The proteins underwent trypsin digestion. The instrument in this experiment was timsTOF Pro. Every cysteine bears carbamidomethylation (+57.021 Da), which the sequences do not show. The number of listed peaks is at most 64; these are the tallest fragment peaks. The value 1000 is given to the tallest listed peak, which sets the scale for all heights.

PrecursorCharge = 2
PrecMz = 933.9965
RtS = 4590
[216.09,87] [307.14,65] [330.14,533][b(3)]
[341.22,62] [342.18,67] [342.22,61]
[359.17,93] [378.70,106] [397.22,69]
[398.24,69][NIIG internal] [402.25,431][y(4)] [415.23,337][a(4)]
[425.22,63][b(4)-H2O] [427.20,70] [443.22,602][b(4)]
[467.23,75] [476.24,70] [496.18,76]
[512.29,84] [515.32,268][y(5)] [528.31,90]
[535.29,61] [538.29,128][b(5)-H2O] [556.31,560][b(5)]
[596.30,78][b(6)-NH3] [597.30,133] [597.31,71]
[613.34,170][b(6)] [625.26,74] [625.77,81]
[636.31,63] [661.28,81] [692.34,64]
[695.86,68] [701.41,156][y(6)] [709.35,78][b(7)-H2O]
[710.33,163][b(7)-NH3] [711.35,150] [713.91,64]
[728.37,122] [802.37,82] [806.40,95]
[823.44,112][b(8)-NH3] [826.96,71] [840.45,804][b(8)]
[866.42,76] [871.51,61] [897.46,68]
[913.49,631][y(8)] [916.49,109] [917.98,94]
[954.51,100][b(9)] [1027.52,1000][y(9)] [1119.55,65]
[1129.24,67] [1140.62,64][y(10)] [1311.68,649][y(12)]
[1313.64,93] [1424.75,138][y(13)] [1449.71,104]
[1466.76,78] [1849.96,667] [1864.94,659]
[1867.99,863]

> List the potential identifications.
TNNIIGNINPDWIGGIR
Certainty: 99%
Alternative assignments: none in contention

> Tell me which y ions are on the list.
y4, y5, y6, y8, y9, y10, y12 and y13.

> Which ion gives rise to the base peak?
m/z 1027.52 is due to y(9), that is, the last 9 residues (NPDWIGGIR), charge 1+.